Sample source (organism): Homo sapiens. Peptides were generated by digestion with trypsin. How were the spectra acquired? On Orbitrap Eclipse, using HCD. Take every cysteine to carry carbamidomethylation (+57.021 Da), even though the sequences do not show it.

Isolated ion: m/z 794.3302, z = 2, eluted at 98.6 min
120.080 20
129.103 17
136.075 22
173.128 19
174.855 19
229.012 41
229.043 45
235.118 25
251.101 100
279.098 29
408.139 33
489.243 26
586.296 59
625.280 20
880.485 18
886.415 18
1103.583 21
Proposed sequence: DYEFM(+15.99)WNPHLGY
ID confidence: probable, 90%
Modified residues: oxidation on M5 | Molecular formula: C75H94N16O21S | Source protein: Creatine kinase B-type (CKB, P12277) | Protein's organism: Homo sapiens | Precursor neutral mass: 1586.646 Da | Order not fixed by the main ion series: D1-Y2, F4-M5, W6-N7, H9-Y12
Ion assignments: a2+ 251.101 | y5+ 586.296 | b3+ 408.139 | b2+ 279.098 | y4+ 489.243 | int(PH) 235.118 | imm Y 136.075 | imm F 120.080 | y7+ 886.415